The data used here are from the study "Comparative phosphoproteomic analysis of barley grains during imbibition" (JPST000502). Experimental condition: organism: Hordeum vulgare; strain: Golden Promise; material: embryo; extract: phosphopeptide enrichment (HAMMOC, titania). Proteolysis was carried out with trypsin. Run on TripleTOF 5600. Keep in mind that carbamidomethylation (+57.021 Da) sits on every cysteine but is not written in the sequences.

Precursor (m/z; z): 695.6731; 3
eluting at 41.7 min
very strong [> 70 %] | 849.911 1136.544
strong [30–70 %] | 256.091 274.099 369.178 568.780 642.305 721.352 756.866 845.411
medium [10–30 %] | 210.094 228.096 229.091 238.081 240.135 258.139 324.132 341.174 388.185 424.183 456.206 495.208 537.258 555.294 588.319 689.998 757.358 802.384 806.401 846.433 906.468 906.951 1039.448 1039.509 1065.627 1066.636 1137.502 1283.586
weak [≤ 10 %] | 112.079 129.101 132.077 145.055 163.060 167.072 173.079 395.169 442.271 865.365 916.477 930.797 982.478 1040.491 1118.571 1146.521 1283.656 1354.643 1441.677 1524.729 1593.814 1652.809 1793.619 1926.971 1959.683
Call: DGTISVASAFPGHQEAVQDR (confident, 99%)
Chemical formula: C88H137N27O32; Precursor error: +2.5 ppm; Matched intensity: 58%; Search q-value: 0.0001; Neutral mass: 2083.997 Da; Stretches of unproven order: D1-T3, Q14-E15, A16-R20
What each peak is: 256.091 is b3-H2O, 274.099 is b3, 369.178 is b4-H2O, 395.169 is int HQE, 456.206 is b5-H2O, 568.780 is y10++, 588.319 is y5, 642.305 is y11++, 689.998 is parent-NH3+++, 721.352 is y13++, 756.866 is y14++, 802.384 is b9, 806.401 is y15++, 845.411 is y7, 849.911 is y16++, 906.468 is y17++, 982.478 is y8, 1039.509 is y9, 1136.544 is y10, 1354.643 is y12, 1441.677 is y13